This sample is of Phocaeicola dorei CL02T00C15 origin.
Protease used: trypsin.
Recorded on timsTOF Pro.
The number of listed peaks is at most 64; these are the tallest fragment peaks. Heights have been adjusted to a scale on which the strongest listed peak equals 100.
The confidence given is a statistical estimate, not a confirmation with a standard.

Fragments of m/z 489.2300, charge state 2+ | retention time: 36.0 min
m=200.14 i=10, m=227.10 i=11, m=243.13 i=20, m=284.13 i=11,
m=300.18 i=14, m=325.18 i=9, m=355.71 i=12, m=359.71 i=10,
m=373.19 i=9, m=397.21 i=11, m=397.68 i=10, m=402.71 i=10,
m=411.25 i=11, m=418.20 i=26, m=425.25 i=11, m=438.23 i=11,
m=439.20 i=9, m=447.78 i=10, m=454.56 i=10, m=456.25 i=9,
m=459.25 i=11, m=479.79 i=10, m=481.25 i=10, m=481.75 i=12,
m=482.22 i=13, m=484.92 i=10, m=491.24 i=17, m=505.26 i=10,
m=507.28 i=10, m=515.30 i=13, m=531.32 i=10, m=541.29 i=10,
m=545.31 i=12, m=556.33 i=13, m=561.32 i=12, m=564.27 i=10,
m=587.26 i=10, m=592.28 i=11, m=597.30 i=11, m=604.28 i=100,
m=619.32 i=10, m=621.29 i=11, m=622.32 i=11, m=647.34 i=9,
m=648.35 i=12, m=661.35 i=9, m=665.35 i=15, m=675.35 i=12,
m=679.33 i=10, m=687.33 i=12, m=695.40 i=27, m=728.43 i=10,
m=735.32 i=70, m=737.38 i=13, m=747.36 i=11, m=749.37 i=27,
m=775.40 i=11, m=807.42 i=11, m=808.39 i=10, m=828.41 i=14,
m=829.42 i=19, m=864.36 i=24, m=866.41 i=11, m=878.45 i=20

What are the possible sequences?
{"IEMWGEGR": "99%"}

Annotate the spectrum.
604.28 is y5, 735.32 is y6, 418.20 is y4, 864.36 is y7, 243.13 is b2, 587.26 is y5-NH3

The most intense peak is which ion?
The annotation at m/z 604.28 is y5, which stands for the last 5 residues (WGEGR), charge 1+.

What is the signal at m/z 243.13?
What appears at m/z 243.13 is b2, namely the first 2 residues (IE), charge 1+.

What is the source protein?
RagB/SusD family nutrient uptake outer membrane protein (FSA04_11975, A0A5C6JXA5), residues 436 to 443 (shared; other genes: 3).